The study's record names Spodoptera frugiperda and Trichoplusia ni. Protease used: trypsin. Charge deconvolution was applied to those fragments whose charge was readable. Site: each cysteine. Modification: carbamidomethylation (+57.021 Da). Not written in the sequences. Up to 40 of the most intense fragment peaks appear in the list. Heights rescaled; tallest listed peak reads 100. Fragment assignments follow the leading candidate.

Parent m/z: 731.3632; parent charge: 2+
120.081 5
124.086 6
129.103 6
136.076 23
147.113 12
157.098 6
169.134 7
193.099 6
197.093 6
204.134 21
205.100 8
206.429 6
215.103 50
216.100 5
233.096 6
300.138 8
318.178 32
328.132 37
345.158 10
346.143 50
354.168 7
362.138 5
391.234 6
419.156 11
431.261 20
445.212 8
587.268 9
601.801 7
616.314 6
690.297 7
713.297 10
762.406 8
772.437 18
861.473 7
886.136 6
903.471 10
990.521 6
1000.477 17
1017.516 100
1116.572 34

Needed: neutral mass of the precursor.
First m/z − 1.00728, then × 2: 1460.712 Da.

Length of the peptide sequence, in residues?
Number of residues: 13.

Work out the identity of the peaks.
y(1) at 147.113, y(2) at 204.134, y(3) at 318.178, y(4) at 431.261, y(7) at 772.437, y(8) at 903.471, y(9) at 1017.516, y(10) at 1116.572, b(2) at 215.103, b(3) at 346.143, b(4) at 445.212, b(6) at 690.297, y(1)-H2O at 129.103, b(2)-H2O at 197.093, b(3)-H2O at 328.132, int(TM-CO) at 205.100, int(TM) at 233.096, int(MVN) at 345.158

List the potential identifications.
(+42.01)-ATMVNMNNLLNGK
Probability correct: 0.99

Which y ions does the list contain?
y1, y2, y3, y4, y7, y8, y9 and y10.